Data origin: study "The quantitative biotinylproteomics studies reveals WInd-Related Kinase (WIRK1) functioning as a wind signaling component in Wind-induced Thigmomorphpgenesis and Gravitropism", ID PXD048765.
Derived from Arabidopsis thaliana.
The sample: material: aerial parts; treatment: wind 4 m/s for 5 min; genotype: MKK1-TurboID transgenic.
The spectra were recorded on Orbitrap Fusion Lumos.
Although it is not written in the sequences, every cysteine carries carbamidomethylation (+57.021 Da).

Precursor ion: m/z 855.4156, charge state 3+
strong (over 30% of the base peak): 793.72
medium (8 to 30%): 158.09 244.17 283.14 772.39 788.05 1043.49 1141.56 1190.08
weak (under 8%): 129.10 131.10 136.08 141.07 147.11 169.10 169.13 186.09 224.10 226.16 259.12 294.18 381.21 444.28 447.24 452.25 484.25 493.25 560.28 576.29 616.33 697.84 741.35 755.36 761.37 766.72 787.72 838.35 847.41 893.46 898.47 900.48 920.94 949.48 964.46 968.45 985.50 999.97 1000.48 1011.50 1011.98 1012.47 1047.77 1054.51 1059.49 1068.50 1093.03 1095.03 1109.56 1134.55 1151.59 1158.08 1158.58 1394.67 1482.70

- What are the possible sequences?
  NAPPVSASGSSKSPYSM(ox)GNLGDSLPK
P(correct): 99%
Could also be: -

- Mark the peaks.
  y1+	147.11
y2+	244.17
y4+	444.28
y6+	616.33
y9+	900.48
y11+	1134.55
y13+	1394.67
y13++	697.84
y14++	741.35
y18++	920.94
y19++	964.46
y20++	999.97
y21++	1043.49
y22++	1093.03
y23++	1141.56
y23+++	761.37
y24++	1190.08
y24+++	793.72
b2+	186.09
b3+	283.14
y1-H2O+	129.10
y2-H2O+	226.16
y21-CH4SO++	1011.50
y23-CH4SO++	1109.56
y24-CH4SO++	1158.08
a2+	158.09
PPV internal	294.18
PPVS internal	381.21
PPVSA internal	452.25
Y immonium	136.08
y20++ M+1	1000.48
y24-CH4SO++ M+1	1158.58